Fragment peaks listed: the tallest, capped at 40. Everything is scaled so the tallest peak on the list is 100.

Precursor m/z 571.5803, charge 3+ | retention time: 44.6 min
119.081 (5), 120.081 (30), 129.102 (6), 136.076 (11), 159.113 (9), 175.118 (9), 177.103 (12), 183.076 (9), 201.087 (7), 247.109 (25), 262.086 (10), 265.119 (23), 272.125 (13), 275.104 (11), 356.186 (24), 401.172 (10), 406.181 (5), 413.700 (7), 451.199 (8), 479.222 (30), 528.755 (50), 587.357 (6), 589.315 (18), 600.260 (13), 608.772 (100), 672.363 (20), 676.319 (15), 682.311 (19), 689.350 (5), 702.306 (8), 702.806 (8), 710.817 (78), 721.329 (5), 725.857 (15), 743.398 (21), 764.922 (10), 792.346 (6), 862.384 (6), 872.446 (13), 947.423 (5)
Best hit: EYGFC[Carbamidomethyl]VMDNHRER - secure, 99%
Modified residues: carbamidomethylation on C5; Molecular formula: C71H105N23O23S2; Calculated mass: 1711.7195 Da; Intensity explained: 62%; Bond coverage: 9 of 12; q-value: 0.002; Protein's organism: Mus musculus; Stretches of unproven order: N9-E12
Fragment matches:
* 175.12 = y(1)
* 356.19 = y(5)(2+)
* 413.70 = y(6)(2+)
* 479.22 = y(7)(2+)
* 528.76 = y(8)(2+)
* 608.77 = y(9)(2+)
* 682.31 = y(10)(2+)
* 710.82 = y(11)(2+)
* 792.35 = y(12)(2+)
* 600.26 = y(9)-NH3(2+)
* 702.31 = y(11)-NH3(2+)
* 275.10 = b(2)-H2O
* 265.12 = a(2)
* 120.08 = immonium F
* 136.08 = immonium Y
* 702.81 = y(11)-NH3(2+) iso1

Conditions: The sample was sourced from Mus musculus. The sample: strain: MIN6; material: small extracellular vesicles from beta cells; treatment: pro-inflammatory cytokines. Protein digestion was performed with trypsin. Data were collected with HCD fragmentation on Orbitrap Fusion Lumos.